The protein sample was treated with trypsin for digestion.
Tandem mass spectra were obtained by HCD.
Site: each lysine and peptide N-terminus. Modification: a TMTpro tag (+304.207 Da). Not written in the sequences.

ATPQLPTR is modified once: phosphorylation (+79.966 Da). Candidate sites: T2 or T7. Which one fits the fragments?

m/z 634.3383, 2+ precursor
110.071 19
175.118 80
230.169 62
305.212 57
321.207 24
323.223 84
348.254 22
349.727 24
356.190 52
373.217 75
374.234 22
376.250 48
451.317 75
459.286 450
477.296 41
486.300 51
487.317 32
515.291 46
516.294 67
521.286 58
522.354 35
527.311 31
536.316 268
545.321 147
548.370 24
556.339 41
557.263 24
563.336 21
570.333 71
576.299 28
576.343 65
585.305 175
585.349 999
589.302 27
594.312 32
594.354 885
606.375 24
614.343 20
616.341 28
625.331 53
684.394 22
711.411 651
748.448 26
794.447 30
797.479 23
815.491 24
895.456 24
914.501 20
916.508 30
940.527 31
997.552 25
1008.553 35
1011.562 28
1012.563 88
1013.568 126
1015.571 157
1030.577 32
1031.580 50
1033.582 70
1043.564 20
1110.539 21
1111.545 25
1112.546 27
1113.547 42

Judged by y3 at 373.217, y4 at 486.300 and y6 at 711.411, the fit is to T2 and not to T7. T2 is the site: AT(+79.97)PQLPTR.

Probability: 0.99
Fragment matches:
  175.118 y1
  373.217 y3
  486.300 y4
  711.411 y6
  376.250 b1
  557.263 b2
  895.456 b5
  356.190 y3-NH3
  794.447 y7-H3PO4
  459.286 b2-H3PO4
  556.339 b3-H3PO4
  684.394 b4-H3PO4
  797.479 b5-H3PO4
  348.254 a1
  585.349 precursor-H3PO4++
  625.331 precursor-H2O++
  305.212 cleaved tag